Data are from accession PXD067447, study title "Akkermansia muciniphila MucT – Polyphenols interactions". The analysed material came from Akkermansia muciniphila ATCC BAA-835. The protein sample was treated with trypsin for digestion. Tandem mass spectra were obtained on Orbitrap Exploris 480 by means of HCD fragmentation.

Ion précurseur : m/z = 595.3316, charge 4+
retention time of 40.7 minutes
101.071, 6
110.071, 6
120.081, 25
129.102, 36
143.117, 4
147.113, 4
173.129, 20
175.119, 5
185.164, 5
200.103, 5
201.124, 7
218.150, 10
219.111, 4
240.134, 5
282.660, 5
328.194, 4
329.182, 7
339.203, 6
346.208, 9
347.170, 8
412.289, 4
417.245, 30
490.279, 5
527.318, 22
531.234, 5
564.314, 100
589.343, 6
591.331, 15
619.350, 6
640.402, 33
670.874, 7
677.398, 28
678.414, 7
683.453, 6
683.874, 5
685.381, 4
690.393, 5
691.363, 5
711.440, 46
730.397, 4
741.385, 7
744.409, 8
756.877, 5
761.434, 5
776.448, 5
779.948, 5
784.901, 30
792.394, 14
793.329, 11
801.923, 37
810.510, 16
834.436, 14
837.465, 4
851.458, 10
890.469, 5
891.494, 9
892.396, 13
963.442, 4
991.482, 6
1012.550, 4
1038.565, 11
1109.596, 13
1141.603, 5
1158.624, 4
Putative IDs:
1. KVLADLAVSDEKAFDVIFAQAK, 0.99
Elemental formula: C109H176N26O33
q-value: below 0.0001
Protein: Large ribosomal subunit protein bL20 (rplT, B2ULJ1)
Residues: 93-114
Stretches of unproven order: K1-A4
Peaks accounted for:
101.071, 6 immonium Q
110.071, 6 n/a
120.081, 25 immonium F
129.102, 36 y1-H2O
143.117, 4 n/a
147.113, 4 y1
173.129, 20 n/a
175.119, 5 n/a
185.164, 5 n/a
200.103, 5 AQ internal
201.124, 7 y2-NH3
218.150, 10 y2
219.111, 4 AF internal
240.134, 5 n/a
282.660, 5 y5++
328.194, 4 n/a
329.182, 7 y3-NH3
339.203, 6 y6++
346.208, 9 y3
347.170, 8 FAQ internal
412.289, 4 b4
417.245, 30 y4
490.279, 5 n/a
527.318, 22 b5
531.234, 5 n/a
564.314, 100 y5
589.343, 6 n/a
591.331, 15 n/a
619.350, 6 y11++
640.402, 33 b6
670.874, 7 b13++
677.398, 28 y6
678.414, 7 n/a
683.453, 6 n/a
683.874, 5 y12++
685.381, 4 n/a
690.393, 5 n/a
691.363, 5 n/a
711.440, 46 b7
730.397, 4 n/a
741.385, 7 y13++
744.409, 8 b14++
756.877, 5 n/a
761.434, 5 n/a
776.448, 5 n/a
779.948, 5 n/a
784.901, 30 y14++
792.394, 14 n/a
793.329, 11 n/a
801.923, 37 b15++
810.510, 16 b8
834.436, 14 y15++
837.465, 4 n/a
851.458, 10 b16++
890.469, 5 n/a
891.494, 9 y8
892.396, 13 n/a
963.442, 4 n/a
991.482, 6 n/a
1012.550, 4 n/a
1038.565, 11 y9
1109.596, 13 y10
1141.603, 5 b11
1158.624, 4 n/a